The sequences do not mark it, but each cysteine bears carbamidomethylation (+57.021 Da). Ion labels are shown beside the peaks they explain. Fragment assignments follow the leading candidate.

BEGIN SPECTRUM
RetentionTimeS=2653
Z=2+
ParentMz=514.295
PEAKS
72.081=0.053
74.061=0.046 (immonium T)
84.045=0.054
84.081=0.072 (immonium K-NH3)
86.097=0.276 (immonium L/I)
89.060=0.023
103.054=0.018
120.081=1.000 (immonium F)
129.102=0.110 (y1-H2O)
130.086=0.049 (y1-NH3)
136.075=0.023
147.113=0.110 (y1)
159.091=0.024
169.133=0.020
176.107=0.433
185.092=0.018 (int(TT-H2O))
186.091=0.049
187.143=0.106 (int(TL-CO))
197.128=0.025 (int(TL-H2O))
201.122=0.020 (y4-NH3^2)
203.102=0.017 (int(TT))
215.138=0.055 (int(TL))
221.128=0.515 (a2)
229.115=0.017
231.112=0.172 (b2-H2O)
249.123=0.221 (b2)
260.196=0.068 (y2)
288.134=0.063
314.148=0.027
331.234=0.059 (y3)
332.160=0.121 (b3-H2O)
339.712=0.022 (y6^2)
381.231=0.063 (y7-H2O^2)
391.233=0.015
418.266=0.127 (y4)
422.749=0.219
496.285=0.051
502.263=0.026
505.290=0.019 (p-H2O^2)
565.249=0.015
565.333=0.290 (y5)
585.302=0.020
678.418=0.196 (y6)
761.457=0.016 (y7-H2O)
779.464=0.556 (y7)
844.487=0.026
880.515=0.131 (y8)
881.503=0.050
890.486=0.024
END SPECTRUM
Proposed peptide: FTTLFSALK (99%)
Mods: none; Matched intensity: 78%; Cleavages seen: 8 of 8; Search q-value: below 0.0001; Protein's organism: Nezara viridula; Precursor neutral mass: 1026.575 Da; Residues the ladder does not order: none

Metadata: The biological source of the sample is Nezara viridula. Recorded for this sample: material: salivary glands; sex and stage: mature female; extract: soluble protein extract, trypsin digest. The protease used was trypsin. The peptides were measured on Q Exactive Plus.